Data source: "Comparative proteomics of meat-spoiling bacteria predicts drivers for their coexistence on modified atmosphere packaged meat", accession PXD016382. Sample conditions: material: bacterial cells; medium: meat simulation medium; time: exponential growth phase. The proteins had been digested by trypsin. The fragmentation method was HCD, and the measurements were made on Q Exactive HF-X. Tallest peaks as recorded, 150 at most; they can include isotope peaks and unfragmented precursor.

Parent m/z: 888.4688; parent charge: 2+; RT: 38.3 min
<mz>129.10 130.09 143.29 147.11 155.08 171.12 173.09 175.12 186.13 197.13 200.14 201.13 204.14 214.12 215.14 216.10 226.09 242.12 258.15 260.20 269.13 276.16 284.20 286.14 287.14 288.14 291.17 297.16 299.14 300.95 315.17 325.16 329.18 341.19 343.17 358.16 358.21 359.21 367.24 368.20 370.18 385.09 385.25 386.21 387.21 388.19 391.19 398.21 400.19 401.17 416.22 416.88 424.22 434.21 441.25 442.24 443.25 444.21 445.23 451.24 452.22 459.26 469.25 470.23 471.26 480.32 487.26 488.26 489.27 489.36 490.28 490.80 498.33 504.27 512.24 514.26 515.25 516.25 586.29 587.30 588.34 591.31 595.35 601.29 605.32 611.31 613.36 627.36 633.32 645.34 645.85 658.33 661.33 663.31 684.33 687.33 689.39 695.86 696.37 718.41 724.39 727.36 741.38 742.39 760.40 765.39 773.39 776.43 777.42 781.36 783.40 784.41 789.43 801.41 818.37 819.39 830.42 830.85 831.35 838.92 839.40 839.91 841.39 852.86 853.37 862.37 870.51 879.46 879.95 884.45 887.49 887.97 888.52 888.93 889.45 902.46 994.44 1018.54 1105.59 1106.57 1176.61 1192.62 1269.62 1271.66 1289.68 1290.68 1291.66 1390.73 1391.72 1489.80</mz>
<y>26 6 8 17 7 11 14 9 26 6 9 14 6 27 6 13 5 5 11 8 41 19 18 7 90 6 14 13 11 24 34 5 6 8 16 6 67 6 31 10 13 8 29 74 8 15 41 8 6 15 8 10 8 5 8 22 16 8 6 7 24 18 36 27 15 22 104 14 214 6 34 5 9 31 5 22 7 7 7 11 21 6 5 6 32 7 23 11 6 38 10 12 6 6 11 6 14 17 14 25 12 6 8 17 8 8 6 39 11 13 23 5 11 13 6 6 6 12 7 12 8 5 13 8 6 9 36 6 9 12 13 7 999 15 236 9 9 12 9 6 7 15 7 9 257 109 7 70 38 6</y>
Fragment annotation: y(1)-18 = 129.10 | y(1)-17 = 130.09 | y(1) = 147.11 | b(2)-18 = 155.08 | b(2) = 173.09 | y(2)-18 = 186.13 | VP internal = 197.13 | VT internal = 201.13 | y(2) = 204.14 | NV internal = 214.12 | TN internal = 216.10 | b(3)-18 = 269.13 | TPS internal = 286.14 | b(3) = 287.14 | b(3) 13C = 288.14 | y(3) = 291.17 | TNV-18 internal = 297.16 | TNV internal = 315.17 | PTSG internal = 343.17 | a(4) = 358.21 | a(4) 13C = 359.21 | b(4)-18 = 368.20 | b(4) = 386.21 | b(4) 13C = 387.21 | PSSE internal = 401.17 | TNVT internal = 416.22 | a(5) = 459.26 | b(5)-18 = 469.25 | b(5)-17 = 470.23 | y(5)-18 = 471.26 | b(5) = 487.26 | b(5) 13C = 488.26 | y(5) = 489.27 | y(5) 13C = 490.28 | y(6) = 588.34 | PSSEIS internal = 601.29 | y(13)(2+) = 645.34 | y(13)(2+) 13C = 645.85 | y(7) = 689.39 | y(14)(2+) = 695.86 | y(14)(2+) 13C = 696.37 | y(8) = 776.43 | precursor-18(2+) = 879.46 | precursor-17(2+) = 879.95 | y(11) = 1105.59 | y(12) = 1192.62 | y(13)-18 = 1271.66 | y(13) = 1289.68 | y(13) 13C = 1290.68 | y(14) = 1390.73 | y(14) 13C = 1391.72 | y(15) = 1489.80
Top hit: ATNVTPSSEISTVPTSGK (0.99)
PTMs: none
Molecular formula: C74H126N20O30
Theoretical neutral mass: 1774.8949 Da
Mass error: +15.9 ppm
Order taken from the database: A1-T2, S8-I10, P14-T15